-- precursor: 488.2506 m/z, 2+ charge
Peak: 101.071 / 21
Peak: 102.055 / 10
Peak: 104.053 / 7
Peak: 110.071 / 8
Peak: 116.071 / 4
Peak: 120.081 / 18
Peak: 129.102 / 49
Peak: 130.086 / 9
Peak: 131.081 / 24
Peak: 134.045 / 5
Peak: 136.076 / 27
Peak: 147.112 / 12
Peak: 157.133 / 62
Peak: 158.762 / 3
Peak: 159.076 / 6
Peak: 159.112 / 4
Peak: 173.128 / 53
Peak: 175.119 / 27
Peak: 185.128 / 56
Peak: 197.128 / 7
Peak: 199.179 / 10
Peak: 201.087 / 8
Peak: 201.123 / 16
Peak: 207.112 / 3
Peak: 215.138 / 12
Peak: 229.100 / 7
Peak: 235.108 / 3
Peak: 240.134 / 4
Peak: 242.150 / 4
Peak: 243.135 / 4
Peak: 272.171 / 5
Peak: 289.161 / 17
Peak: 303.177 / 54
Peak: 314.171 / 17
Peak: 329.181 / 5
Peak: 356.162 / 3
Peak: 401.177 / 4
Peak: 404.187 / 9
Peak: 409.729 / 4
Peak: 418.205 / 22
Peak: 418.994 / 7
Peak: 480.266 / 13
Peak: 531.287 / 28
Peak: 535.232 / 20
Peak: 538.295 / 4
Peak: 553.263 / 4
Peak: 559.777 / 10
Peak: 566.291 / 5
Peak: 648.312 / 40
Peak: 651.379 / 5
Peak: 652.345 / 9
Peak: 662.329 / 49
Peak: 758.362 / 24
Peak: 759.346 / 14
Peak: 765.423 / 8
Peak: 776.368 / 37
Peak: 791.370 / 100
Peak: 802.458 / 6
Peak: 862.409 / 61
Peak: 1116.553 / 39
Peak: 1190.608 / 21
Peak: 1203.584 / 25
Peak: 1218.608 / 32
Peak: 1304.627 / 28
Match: LAEMLDQR (99%)
PTMs: none
Monoisotopic mass: 974.4855 Da
Matched intensity: 43%
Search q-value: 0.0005
Source protein: E3 ubiquitin-protein ligase BRE1A (RNF20, Q5VTR2)
Residues: 58-65
Measured neutral mass: 974.487 Da
Order not shown by the fragments: none
Identified fragments: 175.119 -> y1, 303.177 -> y2, 418.205 -> y3, 531.287 -> y4, 662.329 -> y5, 791.370 -> y6, 862.409 -> y7, 185.128 -> b2, 314.171 -> b3, 401.177 -> y3-NH3, 157.133 -> a2, 201.087 -> internal-AE, 101.071 -> imm(Q), 102.055 -> imm(E), 104.053 -> imm(M)

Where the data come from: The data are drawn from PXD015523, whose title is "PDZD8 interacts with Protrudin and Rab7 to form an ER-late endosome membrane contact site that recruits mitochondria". Biological source: Homo sapiens. Sample conditions: strain: HCT116; material: cells; treatment: DSP crosslinking; extract: immunoprecipitation, on-bead tryptic digest. Peptides were produced with trypsin as the protease. Tandem mass spectra were obtained on Q Exactive Plus. Processing: isotope clusters collapsed and converted to charge 1; other peaks left as measured.